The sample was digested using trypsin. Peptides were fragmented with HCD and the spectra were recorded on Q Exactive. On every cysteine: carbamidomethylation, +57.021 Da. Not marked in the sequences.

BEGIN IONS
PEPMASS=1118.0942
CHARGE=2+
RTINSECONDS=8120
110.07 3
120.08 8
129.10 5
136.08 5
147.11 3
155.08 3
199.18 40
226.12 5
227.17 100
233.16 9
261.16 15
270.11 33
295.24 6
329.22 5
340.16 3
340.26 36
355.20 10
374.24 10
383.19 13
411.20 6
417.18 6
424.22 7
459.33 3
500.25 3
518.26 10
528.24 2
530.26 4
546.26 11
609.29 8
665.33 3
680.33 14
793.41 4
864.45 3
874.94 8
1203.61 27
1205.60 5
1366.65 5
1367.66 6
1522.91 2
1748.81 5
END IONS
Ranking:
- IIIFPGDLYPQNAIAGQYNK (0.99)
Mods: none
Formula: C105H159N25O29
Calculated mass: 2234.1736 Da
Mass error: +0.1 ppm
Explained intensity: 82%
Bonds covered: 11 of 19
Peak identities: 147.11 y1, 261.16 y2, 424.22 y3, 609.29 y5, 680.33 y6, 793.41 y7, 864.45 y8, 1203.61 y11, 874.94 y16++, 227.17 b2, 340.26 b3, 129.10 y1-H2O, 199.18 a2, 155.08 int(PG), 226.12 int(PQ), 270.11 int(PGD), 340.16 int(PQN), 374.24 int(IIF), 383.19 int(PGDL), 411.20 int(PQNA), 417.18 int(FPGD), 546.26 int(PGDLY), 120.08 Imm-F, 136.08 Imm-Y